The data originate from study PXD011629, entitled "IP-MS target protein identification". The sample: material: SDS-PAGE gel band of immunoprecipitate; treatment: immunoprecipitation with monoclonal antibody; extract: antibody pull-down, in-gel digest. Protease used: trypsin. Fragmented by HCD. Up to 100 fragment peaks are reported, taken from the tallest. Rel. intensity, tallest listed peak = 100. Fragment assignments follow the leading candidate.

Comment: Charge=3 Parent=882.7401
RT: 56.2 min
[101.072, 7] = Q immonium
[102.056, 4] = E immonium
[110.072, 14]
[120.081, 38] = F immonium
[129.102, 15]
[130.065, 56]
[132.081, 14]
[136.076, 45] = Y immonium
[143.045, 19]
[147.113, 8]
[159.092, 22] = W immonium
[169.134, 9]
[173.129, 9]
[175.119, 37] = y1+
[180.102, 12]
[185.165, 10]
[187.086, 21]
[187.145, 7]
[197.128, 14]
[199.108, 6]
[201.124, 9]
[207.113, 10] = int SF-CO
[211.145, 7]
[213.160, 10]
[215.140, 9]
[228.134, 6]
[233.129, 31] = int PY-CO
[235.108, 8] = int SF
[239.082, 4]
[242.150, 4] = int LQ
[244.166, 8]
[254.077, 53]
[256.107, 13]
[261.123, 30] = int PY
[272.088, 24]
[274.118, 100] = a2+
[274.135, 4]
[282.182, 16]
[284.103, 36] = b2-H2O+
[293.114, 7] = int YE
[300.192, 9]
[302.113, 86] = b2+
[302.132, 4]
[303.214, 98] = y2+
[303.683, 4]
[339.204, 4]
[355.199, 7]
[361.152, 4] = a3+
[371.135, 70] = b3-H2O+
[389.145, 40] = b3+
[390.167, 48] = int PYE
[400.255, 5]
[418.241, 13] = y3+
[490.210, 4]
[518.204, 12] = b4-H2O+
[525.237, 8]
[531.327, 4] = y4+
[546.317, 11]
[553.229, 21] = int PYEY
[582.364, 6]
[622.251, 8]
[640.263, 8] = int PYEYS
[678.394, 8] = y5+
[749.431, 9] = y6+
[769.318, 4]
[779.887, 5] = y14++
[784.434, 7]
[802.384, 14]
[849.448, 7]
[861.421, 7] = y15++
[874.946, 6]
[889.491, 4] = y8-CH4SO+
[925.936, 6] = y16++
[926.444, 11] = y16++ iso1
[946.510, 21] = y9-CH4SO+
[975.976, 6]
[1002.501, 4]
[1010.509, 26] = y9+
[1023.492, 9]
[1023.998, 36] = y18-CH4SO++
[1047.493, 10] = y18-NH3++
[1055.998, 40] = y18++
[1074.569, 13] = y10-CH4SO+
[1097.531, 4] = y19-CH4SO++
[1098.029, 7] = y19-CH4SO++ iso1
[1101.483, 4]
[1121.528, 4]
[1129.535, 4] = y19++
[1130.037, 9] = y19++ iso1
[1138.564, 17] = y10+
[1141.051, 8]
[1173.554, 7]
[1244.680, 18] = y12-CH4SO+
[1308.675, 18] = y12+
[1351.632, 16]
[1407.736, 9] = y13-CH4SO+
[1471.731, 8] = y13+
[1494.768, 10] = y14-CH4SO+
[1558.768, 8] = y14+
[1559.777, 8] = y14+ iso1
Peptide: DWSFPYEYSYGLQGGM[Oxidation]AFLDKR [99%]
Monoisotopic mass: 2645.1897 Da | Matched intensity: 67% | Cleavages seen: 16 of 21